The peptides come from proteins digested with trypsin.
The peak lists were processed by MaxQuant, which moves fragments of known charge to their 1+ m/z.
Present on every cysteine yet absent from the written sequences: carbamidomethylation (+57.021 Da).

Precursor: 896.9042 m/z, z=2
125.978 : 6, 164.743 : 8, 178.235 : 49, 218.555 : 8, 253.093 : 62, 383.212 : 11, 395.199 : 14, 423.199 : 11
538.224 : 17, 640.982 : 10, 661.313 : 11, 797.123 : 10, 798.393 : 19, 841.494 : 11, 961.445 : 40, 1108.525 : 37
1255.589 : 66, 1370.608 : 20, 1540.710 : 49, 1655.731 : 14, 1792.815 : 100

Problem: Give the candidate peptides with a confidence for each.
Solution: HDGLDFFYATENHAR, 0.99

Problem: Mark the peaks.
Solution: {"b2": 253.093, "y3": 383.212, "a4": 395.199, "b4": 423.199, "b5": 538.224, "y7": 798.393, "y8": 961.445, "y9": 1108.525, "y10": 1255.589, "y11": 1370.608, "y13": 1540.710, "y14": 1655.731}

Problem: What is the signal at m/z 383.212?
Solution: The ion at m/z 383.212 is y3, corresponding to the last 3 residues (HAR), charge 1+.

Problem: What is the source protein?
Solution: 60S ribosomal export protein NMD3 (LOC113500737, A0A7E5W9V3, Trichoplusia ni), residues 193 to 207.

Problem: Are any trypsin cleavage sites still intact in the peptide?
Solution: No site was missed.

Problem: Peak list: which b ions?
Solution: b2, b4 and b5.